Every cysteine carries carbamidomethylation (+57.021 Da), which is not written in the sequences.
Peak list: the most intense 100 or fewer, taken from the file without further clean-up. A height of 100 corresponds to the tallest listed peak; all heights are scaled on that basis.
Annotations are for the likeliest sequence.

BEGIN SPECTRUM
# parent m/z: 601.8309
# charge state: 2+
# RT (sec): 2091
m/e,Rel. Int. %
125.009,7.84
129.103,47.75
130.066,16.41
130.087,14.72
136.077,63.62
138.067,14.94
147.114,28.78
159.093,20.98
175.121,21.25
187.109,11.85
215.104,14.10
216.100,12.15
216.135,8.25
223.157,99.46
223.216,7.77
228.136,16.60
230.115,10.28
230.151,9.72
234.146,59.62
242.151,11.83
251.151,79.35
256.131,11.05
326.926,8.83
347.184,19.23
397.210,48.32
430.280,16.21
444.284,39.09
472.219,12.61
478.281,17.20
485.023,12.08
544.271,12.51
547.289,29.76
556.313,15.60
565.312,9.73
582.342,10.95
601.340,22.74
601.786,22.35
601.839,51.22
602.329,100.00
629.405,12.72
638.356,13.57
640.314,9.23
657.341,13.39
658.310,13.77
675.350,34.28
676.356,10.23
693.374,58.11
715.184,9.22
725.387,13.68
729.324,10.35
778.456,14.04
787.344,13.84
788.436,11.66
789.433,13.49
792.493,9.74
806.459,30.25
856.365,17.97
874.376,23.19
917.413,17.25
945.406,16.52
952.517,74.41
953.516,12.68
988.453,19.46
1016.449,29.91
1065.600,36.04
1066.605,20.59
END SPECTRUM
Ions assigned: 147.11 (y1), 234.15 (y2), 397.21 (y3), 638.36 (y5), 725.39 (y6), 952.52 (y8), 1065.60 (y9), 251.15 (b2), 478.28 (b4), 565.31 (b5), 693.37 (b6), 806.46 (b7), 129.10 (y1-H2O), 130.09 (y1-NH3), 216.14 (y2-H2O), 789.43 (b7-NH3), 223.16 (a2), 778.46 (a7), 216.10 (internal-SQ), 228.14 (internal-LN), 242.15 (internal-QI), 136.08 (immonium Y), 953.52 (y8 13C), 1066.61 (y9 13C)
Possible identities:
1) HLNLSQIYSK: firm, 99%
PTMs: none
Error: +1.4 ppm
From protein: BRCA2-interacting transcriptional repressor EMSY (LOC113493186, A0A7E5VEX5)
Order not shown by the fragments: N3-L4

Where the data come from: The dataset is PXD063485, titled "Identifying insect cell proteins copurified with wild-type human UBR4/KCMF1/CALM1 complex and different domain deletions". Sample species: Trichoplusia ni. Proteins were cut into peptides with trypsin. Setup: Orbitrap Exploris 480, HCD.